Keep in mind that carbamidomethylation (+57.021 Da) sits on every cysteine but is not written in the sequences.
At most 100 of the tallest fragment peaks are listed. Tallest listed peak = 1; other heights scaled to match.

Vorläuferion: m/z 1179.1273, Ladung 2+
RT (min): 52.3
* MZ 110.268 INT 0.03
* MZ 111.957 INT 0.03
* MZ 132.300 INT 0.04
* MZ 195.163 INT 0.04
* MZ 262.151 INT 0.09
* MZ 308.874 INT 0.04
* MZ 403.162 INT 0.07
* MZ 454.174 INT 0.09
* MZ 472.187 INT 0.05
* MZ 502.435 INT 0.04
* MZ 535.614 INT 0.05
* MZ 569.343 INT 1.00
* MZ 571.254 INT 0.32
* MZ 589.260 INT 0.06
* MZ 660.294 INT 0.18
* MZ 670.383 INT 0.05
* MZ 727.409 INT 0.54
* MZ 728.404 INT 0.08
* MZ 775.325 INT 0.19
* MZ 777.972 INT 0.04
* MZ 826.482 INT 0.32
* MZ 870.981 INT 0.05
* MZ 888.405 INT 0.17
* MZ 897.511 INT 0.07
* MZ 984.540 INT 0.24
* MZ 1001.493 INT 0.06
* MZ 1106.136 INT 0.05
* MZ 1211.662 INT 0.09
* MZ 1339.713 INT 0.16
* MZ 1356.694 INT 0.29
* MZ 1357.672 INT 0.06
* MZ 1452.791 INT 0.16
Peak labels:
| m/z | ion |
|---|---|
| 262.151 | y2 |
| 403.162 | b4-NH3 |
| 569.343 | y5 |
| 589.260 | b6-NH3 |
| 660.294 | b7-NH3 |
| 670.383 | y6 |
| 727.409 | y7 |
| 775.325 | b8-NH3 |
| 826.482 | y8 |
| 888.405 | b9-NH3 |
| 897.511 | y9 |
| 984.540 | y10 |
| 1001.493 | b10-NH3 |
| 1211.662 | y12 |
| 1339.713 | y13 |
| 1356.694 | b13-NH3 |
| 1452.791 | y14 |
Match: QGFSSVADILQNISAVGTPPISR (prob. 90%)
Modified residues: none; Mass error: +0.6 ppm; Explained intensity: 79%; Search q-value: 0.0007; Residues the ladder does not order: Q1-I9, N12-I13, P19-I21, S22-R23

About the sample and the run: Protein cleavage by trypsin. For these measurements the instrument was Q Exactive and fragmentation was done by HCD.